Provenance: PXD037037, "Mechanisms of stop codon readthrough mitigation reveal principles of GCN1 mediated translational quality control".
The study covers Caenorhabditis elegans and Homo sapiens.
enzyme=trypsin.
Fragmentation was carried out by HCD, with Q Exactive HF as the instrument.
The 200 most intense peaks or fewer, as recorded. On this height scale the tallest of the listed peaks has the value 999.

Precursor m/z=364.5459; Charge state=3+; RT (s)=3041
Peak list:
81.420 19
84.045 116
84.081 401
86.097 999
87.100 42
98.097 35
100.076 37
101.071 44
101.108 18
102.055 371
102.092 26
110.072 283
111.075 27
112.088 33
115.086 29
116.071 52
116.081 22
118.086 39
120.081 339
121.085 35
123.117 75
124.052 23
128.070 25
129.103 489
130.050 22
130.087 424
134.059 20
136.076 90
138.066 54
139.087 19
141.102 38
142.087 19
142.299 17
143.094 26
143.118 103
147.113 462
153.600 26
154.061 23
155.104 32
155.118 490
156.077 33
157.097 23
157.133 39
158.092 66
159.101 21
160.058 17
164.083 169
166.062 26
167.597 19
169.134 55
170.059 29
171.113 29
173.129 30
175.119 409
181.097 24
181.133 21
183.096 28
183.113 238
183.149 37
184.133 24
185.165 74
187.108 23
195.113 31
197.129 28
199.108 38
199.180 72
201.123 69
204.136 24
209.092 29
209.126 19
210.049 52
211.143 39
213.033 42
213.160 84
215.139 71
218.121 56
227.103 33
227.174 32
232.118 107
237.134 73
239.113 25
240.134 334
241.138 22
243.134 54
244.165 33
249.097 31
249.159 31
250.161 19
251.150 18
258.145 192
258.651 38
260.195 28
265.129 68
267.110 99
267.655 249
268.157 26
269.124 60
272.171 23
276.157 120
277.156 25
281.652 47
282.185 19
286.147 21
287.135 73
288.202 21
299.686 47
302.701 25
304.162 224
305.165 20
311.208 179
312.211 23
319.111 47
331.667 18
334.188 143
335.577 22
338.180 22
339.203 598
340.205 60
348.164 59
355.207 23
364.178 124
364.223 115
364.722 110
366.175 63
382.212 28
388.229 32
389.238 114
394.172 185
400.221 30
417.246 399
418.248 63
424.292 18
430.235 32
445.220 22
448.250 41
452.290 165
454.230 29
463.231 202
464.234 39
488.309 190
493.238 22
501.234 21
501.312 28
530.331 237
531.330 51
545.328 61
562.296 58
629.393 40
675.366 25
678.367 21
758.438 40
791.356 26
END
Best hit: PVHEVLLER
Confidence in the match: 99%
Mods: none | Molecular formula: C49H82N14O14 | Monoisotopic mass: 1090.6135 Da | Error: +2.2 ppm | Explained intensity: 33% | Backbone bonds with an ion: 7 of 8 | Protein's organism: Caenorhabditis elegans | Measured neutral mass: 1090.616 Da | Stretches of unproven order: P1-V2
Peak assignments: 84.045 -> immonium E-H2O | 86.097 -> immonium L/I | 87.100 -> immonium L/I M+1 | 102.055 -> immonium E | 110.072 -> immonium H | 111.075 -> immonium H M+1 | 112.088 -> immonium R-NH3 | 158.092 -> y1-NH3 | 167.597 -> b3++ | 169.134 -> a2 | 175.119 -> y1 | 197.129 -> b2 | 209.126 -> y3++ | 232.118 -> b4++ | 281.652 -> b5++ | 287.135 -> y2-NH3 | 304.162 -> y2 | 305.165 -> y2 M+1 | 334.188 -> b3 | 348.164 -> int(VHE-H2O) | 366.175 -> int(VHE) | 400.221 -> y3-NH3 | 417.246 -> y3 | 418.248 -> y3 M+1 | 445.220 -> b4-H2O | 448.250 -> y7++ | 463.231 -> b4 | 464.234 -> b4 M+1 | 530.331 -> y4 | 531.330 -> y4 M+1 | 562.296 -> b5 | 629.393 -> y5 | 758.438 -> y6